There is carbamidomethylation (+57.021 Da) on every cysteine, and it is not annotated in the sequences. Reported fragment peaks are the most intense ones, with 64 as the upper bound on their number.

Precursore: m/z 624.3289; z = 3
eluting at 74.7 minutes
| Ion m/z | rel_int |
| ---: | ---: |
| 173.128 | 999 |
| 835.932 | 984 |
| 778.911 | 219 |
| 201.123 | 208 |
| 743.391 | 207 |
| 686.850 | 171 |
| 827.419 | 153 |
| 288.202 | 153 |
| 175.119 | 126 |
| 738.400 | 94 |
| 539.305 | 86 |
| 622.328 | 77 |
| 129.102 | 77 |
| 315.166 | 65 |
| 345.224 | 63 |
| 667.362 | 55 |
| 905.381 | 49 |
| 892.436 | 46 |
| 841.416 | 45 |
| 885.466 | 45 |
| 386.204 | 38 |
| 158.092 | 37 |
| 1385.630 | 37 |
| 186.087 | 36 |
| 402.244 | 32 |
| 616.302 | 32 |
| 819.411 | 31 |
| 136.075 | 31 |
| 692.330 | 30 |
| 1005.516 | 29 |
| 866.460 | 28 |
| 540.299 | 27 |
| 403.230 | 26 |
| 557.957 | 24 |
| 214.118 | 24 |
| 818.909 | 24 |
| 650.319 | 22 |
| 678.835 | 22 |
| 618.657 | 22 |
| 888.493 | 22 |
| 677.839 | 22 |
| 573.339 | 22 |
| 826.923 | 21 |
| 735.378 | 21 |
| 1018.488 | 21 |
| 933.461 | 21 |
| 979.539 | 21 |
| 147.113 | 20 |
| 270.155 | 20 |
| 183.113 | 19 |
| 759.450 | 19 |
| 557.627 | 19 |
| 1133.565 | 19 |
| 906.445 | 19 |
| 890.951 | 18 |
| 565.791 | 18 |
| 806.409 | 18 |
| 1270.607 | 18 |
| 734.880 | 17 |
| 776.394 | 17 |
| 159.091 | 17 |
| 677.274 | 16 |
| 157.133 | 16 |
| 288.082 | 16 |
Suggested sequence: TVNALEIELQAQHNLR + a sodium ion in place of a proton (+21.982 Da) (site open) [very likely, 90%]
Measured neutral mass: 1869.965 Da
Assignments:
173.128,a2
835.932,y14^2+
778.911,y13^2+
201.123,b2
743.391,y12^2+
686.850,y11^2+
827.419,y14-NH3^2+
288.202,y2
175.119,y1
738.400,y6
539.305,y4
622.328,y10^2+
315.166,b3
667.362,y5
892.436,b8
885.466,y15^2+
386.204,b4
158.092,y1-NH3
186.087,internal NA
402.244,y3
1005.516,b9
866.460,y7
557.957,y14^3+ isotope
214.118,internal VN
618.657,parent-NH3^3+
677.839,y11-H2O^2+
826.923,y14-H2O^2+
735.378,b13^2+
979.539,y8
270.155,y4^2+
183.113,b2-H2O
557.627,y14^3+
565.791,y9^2+
734.880,y12-NH3^2+

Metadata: In terms of species, the sample is from Homo sapiens. Digest: trypsin. Fragment spectra were generated by HCD and measured on Q Exactive.